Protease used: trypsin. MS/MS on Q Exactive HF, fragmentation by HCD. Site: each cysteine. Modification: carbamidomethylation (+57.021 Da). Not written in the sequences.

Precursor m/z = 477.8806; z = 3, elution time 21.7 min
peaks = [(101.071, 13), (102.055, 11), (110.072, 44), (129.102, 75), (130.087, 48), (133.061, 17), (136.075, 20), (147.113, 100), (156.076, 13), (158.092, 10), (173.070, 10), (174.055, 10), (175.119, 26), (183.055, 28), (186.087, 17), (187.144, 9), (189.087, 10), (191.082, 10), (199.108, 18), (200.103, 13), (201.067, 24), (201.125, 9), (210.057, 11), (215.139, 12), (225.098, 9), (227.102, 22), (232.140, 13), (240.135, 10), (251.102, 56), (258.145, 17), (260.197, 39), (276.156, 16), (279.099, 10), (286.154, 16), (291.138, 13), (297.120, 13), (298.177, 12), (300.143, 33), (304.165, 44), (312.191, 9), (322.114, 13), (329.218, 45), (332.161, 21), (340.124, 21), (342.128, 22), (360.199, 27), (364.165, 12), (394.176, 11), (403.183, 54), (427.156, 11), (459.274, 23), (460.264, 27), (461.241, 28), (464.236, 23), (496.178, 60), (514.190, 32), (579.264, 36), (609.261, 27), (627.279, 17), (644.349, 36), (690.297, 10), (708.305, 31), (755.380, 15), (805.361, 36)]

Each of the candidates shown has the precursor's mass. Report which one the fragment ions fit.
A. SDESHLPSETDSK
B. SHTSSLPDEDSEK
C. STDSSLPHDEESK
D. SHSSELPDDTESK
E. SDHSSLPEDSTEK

E
Matched ions (b and y): 2 for A, 3 for B, 2 for C, 4 for D and 11 for E.

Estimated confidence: 99%
Peaks accounted for: 102.055 imm(E), 110.072 imm(H), 129.102 y1-H2O, 130.087 y1-NH3, 147.113 y1, 258.145 y2-H2O, 276.156 y2, 298.177 int SLP, 322.114 b3-H2O, 340.124 b3, 342.128 int PED, 394.176 y7-H2O++, 403.183 y7++, 427.156 b4, 464.236 y4, 496.178 b5-H2O, 514.190 b5, 579.264 y5, 609.261 b6-H2O, 627.279 b6, 690.297 y6-H2O, 708.305 y6, 805.361 y7